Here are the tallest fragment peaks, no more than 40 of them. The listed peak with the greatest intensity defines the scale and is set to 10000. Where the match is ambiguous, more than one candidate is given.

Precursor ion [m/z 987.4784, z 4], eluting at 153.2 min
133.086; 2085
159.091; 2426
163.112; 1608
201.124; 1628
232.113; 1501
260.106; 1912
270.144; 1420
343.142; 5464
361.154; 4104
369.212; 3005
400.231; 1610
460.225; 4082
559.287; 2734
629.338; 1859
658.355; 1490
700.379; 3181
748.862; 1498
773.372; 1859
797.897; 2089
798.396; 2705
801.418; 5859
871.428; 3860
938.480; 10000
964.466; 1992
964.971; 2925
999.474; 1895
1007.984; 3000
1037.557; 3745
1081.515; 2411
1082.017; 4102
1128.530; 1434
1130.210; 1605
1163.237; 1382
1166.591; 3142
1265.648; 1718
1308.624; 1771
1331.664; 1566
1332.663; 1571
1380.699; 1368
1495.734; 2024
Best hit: VTC(+57.02)VVVDISKDDPEVQFSWFVDDVEVHTAQTQPR picked at isotope +1
Match confidence: 0.45
Could also be: VTC(+57.02)VVVDISKDDPEVQ(+0.98)FSWFVDDVEVHTAQTQPR 0.40
Deamidation and a 13C precursor both add about 1 Da.
Measured neutral mass: 3945.884 Da (M+1 peak)
Explained peaks (first sequence): 159.091 = W immonium, 201.124 = b2, 232.113 = int. C(+57.02)V-28, 260.106 = int. C(+57.02)V, 343.142 = b3-18, 361.154 = b3, 400.231 = y3, 460.225 = b4, 559.287 = b5, 629.338 = y5, 658.355 = b6, 700.379 = y6, 773.372 = b7, 797.897 = y14^2, 798.396 = y14^2 isotope, 801.418 = y7, 871.428 = y15^2, 938.480 = y8, 964.466 = y16^2, 964.971 = y16^2 isotope, 999.474 = y17-17^2, 1007.984 = y17^2, 1037.557 = y9, 1081.515 = y18^2, 1082.017 = y18^2 isotope, 1166.591 = y10, 1265.648 = y11, 1331.664 = b12, 1332.663 = b12 isotope, 1380.699 = y12, 1495.734 = y13

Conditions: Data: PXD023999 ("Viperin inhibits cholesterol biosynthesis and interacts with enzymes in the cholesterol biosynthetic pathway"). Organism: Homo sapiens. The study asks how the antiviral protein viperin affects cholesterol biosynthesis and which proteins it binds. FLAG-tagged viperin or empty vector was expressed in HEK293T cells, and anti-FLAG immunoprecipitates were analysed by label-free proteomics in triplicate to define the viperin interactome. Experimental condition: strain: HEK293T; material: cells; genotype: 3x-FLAG-viperin overexpression; treatment: anti-FLAG pull-down; extract: anti-FLAG immunoprecipitation. For digestion, trypsin was used. Mass spectrometer: Orbitrap Fusion. Fragmentation method: HCD.